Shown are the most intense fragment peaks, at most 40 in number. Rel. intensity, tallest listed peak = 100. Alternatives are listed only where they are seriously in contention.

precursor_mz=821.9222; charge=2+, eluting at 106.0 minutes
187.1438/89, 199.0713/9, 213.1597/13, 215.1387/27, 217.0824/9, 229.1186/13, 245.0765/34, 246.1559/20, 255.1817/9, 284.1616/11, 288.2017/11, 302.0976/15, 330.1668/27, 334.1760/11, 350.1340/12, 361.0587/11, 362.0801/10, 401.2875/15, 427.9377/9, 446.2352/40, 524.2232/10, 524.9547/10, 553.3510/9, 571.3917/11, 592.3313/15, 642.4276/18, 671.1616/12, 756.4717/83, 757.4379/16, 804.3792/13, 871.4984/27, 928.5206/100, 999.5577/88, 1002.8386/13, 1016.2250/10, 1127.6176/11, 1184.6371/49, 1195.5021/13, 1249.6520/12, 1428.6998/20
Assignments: y2+ +LR at 288.20, y3+ +L at 401.29, y5+ +GL at 571.39, y6+ +A at 642.43, y7+ +N at 756.47, y8+ +D at 871.50, y9+ +G at 928.52, y10+ +A at 999.56, y11+ +Q at 1127.62, y12+ +G at 1184.64, y14+ +DE at 1428.70, b2+ +TL at 215.14, b3+ +D at 330.17, a2+ at 187.14, internal DE-CO at 217.08, internal LD at 229.12, internal DE at 245.08, internal DEG at 302.10
First choice: TLDEGQAGDNAGLLLR - 0.99
Chemical formula: C68H115N21O26 | Monoisotopic mass: 1641.8322 Da | Precursor error: -1.4 ppm | Bonds covered: 12 of 15 | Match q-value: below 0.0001 | Source protein: Elongation factor Tu (tuf, Q8KAH0) | Protein's organism: Chlorobaculum tepidum

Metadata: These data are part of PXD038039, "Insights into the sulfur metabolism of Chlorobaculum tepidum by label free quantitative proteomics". The sample under study is from Chlorobaculum tepidum TLS. Recorded for this sample: material: whole cell lysate; time: 20 hours post incubation. The protease here was trypsin. Fragmentation mode: HCD.